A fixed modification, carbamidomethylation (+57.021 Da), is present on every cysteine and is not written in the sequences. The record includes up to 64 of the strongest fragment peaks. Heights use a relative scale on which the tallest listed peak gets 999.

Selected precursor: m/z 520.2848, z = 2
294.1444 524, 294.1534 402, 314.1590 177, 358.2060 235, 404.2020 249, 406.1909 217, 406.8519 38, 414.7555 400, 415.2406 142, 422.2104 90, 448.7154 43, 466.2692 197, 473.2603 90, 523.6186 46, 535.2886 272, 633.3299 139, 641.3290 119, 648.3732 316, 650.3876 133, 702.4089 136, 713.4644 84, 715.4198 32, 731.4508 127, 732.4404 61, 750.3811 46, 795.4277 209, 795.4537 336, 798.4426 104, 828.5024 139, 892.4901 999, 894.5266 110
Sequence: FPFIIQM(ox)K, probability 99%
Elemental formula: C51H78N10O11S | Mass error: -2.1 ppm | Intensity explained: 45% | Backbone bonds with an ion: 6 of 7 | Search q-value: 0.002 | Protein match: Regulator of cell morphogenesis and NO signaling (SAMN05444388_11232, A0A1M6ZMF3) | Location: 141-148 | Protein's organism: Flavobacterium johnsoniae | Precursor neutral mass: 1038.555 Da | Specificity: one end was not made by the enzyme
Matched peaks: 294.1444 -> y2; 358.2060 -> y3-CH4SO; 422.2104 -> y3; 535.2886 -> y4; 648.3732 -> y5; 795.4537 -> y6; 892.4901 -> y7

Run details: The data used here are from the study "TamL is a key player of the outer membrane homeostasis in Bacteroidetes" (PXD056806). The analysed material came from Flavobacterium johnsoniae. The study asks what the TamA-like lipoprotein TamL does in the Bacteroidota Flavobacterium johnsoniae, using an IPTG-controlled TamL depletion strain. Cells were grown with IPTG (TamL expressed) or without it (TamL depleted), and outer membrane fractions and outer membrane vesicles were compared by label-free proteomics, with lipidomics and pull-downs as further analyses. The digest was prepared with trypsin. Instrument for these spectra: timsTOF Pro.